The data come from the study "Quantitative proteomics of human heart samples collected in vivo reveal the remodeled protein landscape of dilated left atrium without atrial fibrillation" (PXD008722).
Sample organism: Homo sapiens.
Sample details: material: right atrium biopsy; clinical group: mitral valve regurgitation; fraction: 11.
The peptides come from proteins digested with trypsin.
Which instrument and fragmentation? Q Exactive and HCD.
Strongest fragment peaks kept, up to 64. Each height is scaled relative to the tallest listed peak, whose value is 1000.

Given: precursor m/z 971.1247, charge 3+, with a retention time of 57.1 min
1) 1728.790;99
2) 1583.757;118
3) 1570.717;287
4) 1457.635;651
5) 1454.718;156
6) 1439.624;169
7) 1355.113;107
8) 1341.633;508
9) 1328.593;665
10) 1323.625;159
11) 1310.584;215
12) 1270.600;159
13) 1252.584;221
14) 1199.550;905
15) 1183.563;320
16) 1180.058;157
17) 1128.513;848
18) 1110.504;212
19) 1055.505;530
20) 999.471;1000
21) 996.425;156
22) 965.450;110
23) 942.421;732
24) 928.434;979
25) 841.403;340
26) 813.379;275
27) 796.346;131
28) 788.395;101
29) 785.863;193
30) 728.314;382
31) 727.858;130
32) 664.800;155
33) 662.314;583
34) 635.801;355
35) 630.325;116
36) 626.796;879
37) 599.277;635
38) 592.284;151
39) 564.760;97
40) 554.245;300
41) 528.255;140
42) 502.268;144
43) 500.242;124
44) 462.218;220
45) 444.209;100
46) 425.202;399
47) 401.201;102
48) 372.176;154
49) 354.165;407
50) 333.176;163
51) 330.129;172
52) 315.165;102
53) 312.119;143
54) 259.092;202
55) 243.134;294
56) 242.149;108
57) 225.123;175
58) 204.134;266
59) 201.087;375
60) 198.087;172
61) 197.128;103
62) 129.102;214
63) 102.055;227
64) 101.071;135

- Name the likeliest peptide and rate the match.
  1) [-17.0265]-QLEAEKMELQSALEEAEASLEHEEGK, 0.99

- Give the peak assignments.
  999.471	y9
928.434	y8
1199.550	y11
626.796	b11-H2O^2
1128.513	y10
942.421	b8
1328.593	y12
1457.635	y13
599.277	y5
662.314	b12-H2O^2
1055.505	b9
1341.633	b12
354.165	b3
425.202	b4
728.314	y6
201.087	int(EA)
635.801	b11^2
841.403	y7
1183.563	b10
554.245	b5
243.134	int(LE)
1570.717	y14
813.379	b7
204.134	y2
102.055	imm. E
1252.584	b11-H2O
462.218	y4
1310.584	y12-H2O
129.102	y1-H2O
1110.504	y10-H2O
259.092	int(EE)
785.863	y14^2
225.123	b2
330.129	int(EAE)
1439.624	y13-H2O
333.176	y3
1270.600	b11
1323.625	b12-H2O
1454.718	b13
664.800	y12^2
372.176	int(LEE)
592.284	b10^2
502.268	int(KMEL)
312.119	int(EAE-H2O)
528.255	b9^2
101.071	imm. Q
796.346	b7-NH3
727.858	b13^2
500.242	y9^2
1583.757	b14
965.450	precursor-NH3^3
242.149	int(LQ)
197.128	a2
315.165	y3-H2O
401.201	int(SALE)
444.209	y4-H2O
1728.790	y16
564.760	y10^2

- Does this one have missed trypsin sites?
  The number of missed sites is 1: after K6.

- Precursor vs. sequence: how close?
  The error is +2.8 ppm relative to the theoretical m/z of 971.1220.